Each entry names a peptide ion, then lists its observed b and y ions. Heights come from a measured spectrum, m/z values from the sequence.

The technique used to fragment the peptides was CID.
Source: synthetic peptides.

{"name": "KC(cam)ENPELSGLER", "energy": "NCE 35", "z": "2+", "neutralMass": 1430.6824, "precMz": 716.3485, "mz": [289.133,304.162,402.217,417.246,418.175,436.203,450.743,474.267,507.764,508.229,532.218,561.299,564.771,572.286,629.271,629.293,652.301,674.383,758.314,803.426,871.398,900.479,958.430,1014.521,1015.451,1128.535,1143.564,1257.578,1303.595], "rel_int": [6,2,1,1,8,1,2,10,1,1,5,22,1,1,1,1,12,19,5,6,7,100,3,40,18,2,29,6,37], "assignment": ["b2","y2","y7^2+","y3","b3","b7^2+","y8^2+","y4","y9^2+","b9^2+","b4","y5","b10^2+","y10^2+","b5","b11^2+","y11^2+","y6","b6","y7","b7","y8","b8","y9","b9","b10","y10","b11","y11"]}

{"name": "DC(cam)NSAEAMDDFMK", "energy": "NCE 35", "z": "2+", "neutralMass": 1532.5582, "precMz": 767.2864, "mz": [276.065,278.153,390.108,425.222,429.180,477.140,493.702,529.220,540.249,548.177,572.736,629.758,655.276,677.220,709.773,786.316,857.353,879.297,986.396,994.324,1057.433,1109.351,1144.465,1256.419,1258.508,1387.460], "rel_int": [14,9,5,9,9,18,1,4,16,24,7,3,61,37,23,58,85,22,100,9,42,5,30,7,54,17], "assignment": ["b2","y2","b3","y3","y7^2+","b4","y8^2+","y9^2+","y4","b5","y10^2+","y11^2+","y5","b6","y12^2+","y6","y7","b8","y8","b9","y9","b10","y10","b11","y11","b12"]}

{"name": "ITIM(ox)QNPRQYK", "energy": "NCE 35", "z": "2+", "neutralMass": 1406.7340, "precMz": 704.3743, "mz": [215.139,310.176,328.223,346.198,403.219,438.235,467.249,475.258,540.766,549.790,594.336,597.308,603.317,631.322,647.832,691.389,717.360,805.432,814.413,933.490,970.514,1080.526,1098.572,1193.609,1261.636,1294.657], "rel_int": [3,23,2,4,1,8,5,10,53,11,12,94,6,30,74,100,9,62,2,56,16,27,18,11,21,1], "assignment": ["b2","y2","b3","y5^2+","y6^2+","y3","y7^2+","b4","y8^2+","b9^2+","y4","y9^2+","b5","b10^2+","y10^2+","y5","b6","y6","b7","y7","b8","y8","b9","y9","b10","y10"]}